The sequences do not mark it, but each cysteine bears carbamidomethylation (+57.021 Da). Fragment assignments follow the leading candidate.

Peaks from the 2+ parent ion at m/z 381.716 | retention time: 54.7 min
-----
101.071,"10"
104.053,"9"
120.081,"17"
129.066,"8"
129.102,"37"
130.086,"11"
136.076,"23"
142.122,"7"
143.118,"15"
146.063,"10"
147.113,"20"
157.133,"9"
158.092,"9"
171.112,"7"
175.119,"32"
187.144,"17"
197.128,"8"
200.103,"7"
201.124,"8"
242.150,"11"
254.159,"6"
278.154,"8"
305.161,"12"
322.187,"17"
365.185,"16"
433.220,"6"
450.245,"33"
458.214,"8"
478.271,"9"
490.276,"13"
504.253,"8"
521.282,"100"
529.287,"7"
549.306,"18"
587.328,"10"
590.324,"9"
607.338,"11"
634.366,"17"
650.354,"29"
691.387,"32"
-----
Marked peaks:
- 175.119: y1 +R
- 322.187: y2 +F
- 450.245: y3 +Q
- 521.282: y4 +A
- 634.366: y5 +L
- 691.387: y6 +G
- 129.066: b2 +AG
- 242.150: b3 +L
- 158.092: y1-NH3
- 305.161: y2-NH3
- 433.220: y3-NH3
- 504.253: y4-NH3
- 101.071: a2
- 143.118: int. GL-CO
- 171.112: int. GL
- 200.103: int. AQ
- 120.081: Imm-F
Leading candidate: AGLAQFR (confidence 0.99)
Modified residues: none | Calculated mass: 761.4184 Da | Intensity explained: 53% | Backbone bonds with an ion: 6 of 6 | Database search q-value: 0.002 | Source protein: Uncharacterized protein (DPMN_031324, A0A9D4RH80) | Residues: 278-284 | Specificity: one end was not made by the enzyme

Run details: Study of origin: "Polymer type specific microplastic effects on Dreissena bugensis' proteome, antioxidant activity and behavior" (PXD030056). Sample from Dreissena rostriformis bugensis. The protease used was trypsin. Spectrometer: Q Exactive HF-X.